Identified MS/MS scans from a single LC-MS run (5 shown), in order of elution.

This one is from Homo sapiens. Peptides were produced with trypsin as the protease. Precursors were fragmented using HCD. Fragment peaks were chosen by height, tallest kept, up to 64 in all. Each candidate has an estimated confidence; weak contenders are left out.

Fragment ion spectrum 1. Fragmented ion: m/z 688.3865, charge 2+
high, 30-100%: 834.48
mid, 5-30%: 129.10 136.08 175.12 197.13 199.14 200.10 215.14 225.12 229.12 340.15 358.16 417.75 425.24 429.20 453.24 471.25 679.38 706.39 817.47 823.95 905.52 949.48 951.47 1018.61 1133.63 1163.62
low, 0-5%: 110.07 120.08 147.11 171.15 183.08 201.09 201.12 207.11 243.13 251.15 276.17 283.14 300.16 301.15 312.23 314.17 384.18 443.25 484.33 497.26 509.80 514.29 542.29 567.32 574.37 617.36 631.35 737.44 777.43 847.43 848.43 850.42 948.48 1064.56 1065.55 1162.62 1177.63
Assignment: ELDLAPYGTLRK
Confidence in the match: almost certain
Not ruled out: none in contention
Precursor error: +5.6 ppm | Explained intensity: 64%
Peak identities:
129.10  y1-H2O
136.08  imm(Y)
147.11  y1
201.12  int. LD-CO
215.14  a2
225.12  b2-H2O
229.12  int. LD
243.13  b2
300.16  int. DLA
340.15  b3-H2O
358.16  b3
417.75  y7^2
443.25  a4
453.24  b4-H2O
471.25  b4
509.80  y9^2
514.29  a5
542.29  b5
567.32  y10^2
574.37  y5
679.38  precursor-H2O^2
737.44  y6
817.47  y7-NH3
834.48  y7
905.52  y8
1018.61  y9
1133.63  y10

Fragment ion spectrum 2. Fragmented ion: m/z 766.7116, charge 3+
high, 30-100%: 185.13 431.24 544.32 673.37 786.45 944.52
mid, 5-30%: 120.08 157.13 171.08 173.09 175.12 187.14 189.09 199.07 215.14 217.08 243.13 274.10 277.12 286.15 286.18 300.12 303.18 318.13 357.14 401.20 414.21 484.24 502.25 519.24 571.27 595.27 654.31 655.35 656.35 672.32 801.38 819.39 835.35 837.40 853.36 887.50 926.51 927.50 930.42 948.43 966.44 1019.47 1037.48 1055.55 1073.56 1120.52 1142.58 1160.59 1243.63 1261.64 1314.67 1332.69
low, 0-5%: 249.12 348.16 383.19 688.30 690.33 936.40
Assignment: LATDTSTFEATSEGTLELQQR
Confidence in the match: almost certain
Not ruled out: none in contention
Precursor error: +4.6 ppm | Explained intensity: 92%
Peak identities:
120.08  imm(F)
157.13  a2
171.08  int. TS-H2O
173.09  int. AT
175.12  y1
185.13  b2
187.14  int. TL-CO
189.09  int. TS
199.07  int. TD-H2O
215.14  int. TL
217.08  int. TD
243.13  int. LE
249.12  int. TF
274.10  int. SEG
277.12  int. FE
286.15  y2-NH3
286.18  b3
300.12  int. TDT-H2O
303.18  y2
318.13  int. TDT
348.16  int. FEA
383.19  b4-H2O
401.20  b4
414.21  y3-NH3
431.24  y3
484.24  b5-H2O
502.25  b5
544.32  y4
571.27  b6-H2O
655.35  y5-H2O
672.32  b7-H2O
673.37  y5
690.33  b7
786.45  y6
819.39  b8-H2O
837.40  b8
887.50  y7
926.51  y8-H2O
944.52  y8
948.43  b9-H2O
966.44  b9
1019.47  b10-H2O
1037.48  b10
1055.55  y9-H2O
1073.56  y9
1120.52  b11-H2O
1142.58  y10-H2O
1160.59  y10
1243.63  y11-H2O
1261.64  y11
1314.67  y12-H2O
1332.69  y12

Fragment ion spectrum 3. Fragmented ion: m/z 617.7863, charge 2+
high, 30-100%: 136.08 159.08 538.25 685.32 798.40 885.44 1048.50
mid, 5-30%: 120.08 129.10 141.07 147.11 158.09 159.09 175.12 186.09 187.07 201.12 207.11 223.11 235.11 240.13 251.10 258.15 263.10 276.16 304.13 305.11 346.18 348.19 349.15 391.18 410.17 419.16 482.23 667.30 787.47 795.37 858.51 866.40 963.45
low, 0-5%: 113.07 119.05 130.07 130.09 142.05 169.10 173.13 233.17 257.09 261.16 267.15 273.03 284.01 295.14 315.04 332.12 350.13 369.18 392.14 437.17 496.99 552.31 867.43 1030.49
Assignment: N[Deamidated]AYSIFFDEK
Confidence in the match: almost certain
Not ruled out: none in contention
Precursor error: +2.2 ppm | Explained intensity: 76%
Peak identities:
120.08  imm(F)
129.10  y1-H2O
130.09  y1-NH3
136.08  imm(Y)
147.11  y1
159.08  a2
173.13  int. SI-CO
187.07  b2
201.12  int. SI
207.11  int. AY-CO
223.11  int. YS-CO
233.17  int. IF-CO
235.11  int. AY
251.10  int. YS
258.15  y2-H2O
261.16  int. IF
263.10  int. FD
267.15  int. FF-CO
276.16  y2
295.14  int. FF
332.12  b3-H2O
348.19  int. SIF
350.13  b3
391.18  y3
410.17  int. FFD
419.16  b4-H2O
437.17  b4
538.25  y4
667.30  y5-H2O
685.32  y5
798.40  y6
867.43  y7-H2O
885.44  y7
1030.49  y8-H2O
1048.50  y8

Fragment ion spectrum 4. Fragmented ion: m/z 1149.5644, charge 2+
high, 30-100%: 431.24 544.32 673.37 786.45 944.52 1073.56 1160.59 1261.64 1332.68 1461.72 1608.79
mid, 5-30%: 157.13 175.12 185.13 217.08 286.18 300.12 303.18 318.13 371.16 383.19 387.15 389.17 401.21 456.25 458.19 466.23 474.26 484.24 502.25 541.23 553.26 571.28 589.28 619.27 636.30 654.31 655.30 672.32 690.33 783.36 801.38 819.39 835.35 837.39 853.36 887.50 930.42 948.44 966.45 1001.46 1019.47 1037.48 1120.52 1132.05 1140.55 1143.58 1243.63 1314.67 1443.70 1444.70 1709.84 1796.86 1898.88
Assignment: LATDTSTFEATSEGTLELQQR
Confidence in the match: almost certain
Not ruled out: none in contention
Precursor error: +5.2 ppm | Explained intensity: 88%
Peak identities:
157.13  a2
175.12  y1
185.13  b2
217.08  int. TD
286.18  b3
300.12  int. TDT-H2O
303.18  y2
318.13  int. TDT
383.19  b4-H2O
389.17  int. ATDT
401.21  b4
431.24  y3
474.26  a5
484.24  b5-H2O
502.25  b5
544.32  y4
571.28  b6-H2O
589.28  b6
672.32  b7-H2O
673.37  y5
690.33  b7
786.45  y6
819.39  b8-H2O
837.39  b8
887.50  y7
944.52  y8
948.44  b9-H2O
966.45  b9
1019.47  b10-H2O
1037.48  b10
1073.56  y9
1120.52  b11-H2O
1140.55  precursor-H2O^2
1160.59  y10
1243.63  y11-H2O
1261.64  y11
1314.67  y12-H2O
1332.68  y12
1443.70  y13-H2O
1444.70  y13-NH3
1461.72  y13
1608.79  y14
1709.84  y15
1796.86  y16

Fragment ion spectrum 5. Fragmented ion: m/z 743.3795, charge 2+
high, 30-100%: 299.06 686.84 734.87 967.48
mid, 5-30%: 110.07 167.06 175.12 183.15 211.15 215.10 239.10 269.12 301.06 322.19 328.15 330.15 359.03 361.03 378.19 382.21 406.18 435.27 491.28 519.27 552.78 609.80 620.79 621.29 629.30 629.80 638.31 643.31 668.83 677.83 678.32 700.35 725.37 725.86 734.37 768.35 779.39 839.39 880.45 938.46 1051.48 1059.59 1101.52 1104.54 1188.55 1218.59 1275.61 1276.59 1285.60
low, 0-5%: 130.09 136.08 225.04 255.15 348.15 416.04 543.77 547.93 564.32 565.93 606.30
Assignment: LPGNHSTSQEIFR
Confidence in the match: almost certain
Not ruled out: none in contention
Precursor error: +4.9 ppm | Explained intensity: 60%
Peak identities:
110.07  imm(H)
175.12  y1
183.15  a2
211.15  b2
269.12  int. PGN
322.19  y2
382.21  b4
406.18  int. PGNH
435.27  y3
491.28  a5
519.27  b5
543.77  y9-H2O^2
552.78  y9^2
564.32  y4
606.30  b6
609.80  y10^2
629.30  y11-H2O^2
629.80  y11-NH3^2
638.31  y11^2
677.83  y12-H2O^2
678.32  y12-NH3^2
686.84  y12^2
734.37  precursor-H2O^2
734.87  precursor-NH3^2
880.45  y7
967.48  y8
1051.48  b10
1104.54  y9
1218.59  y10
1275.61  y11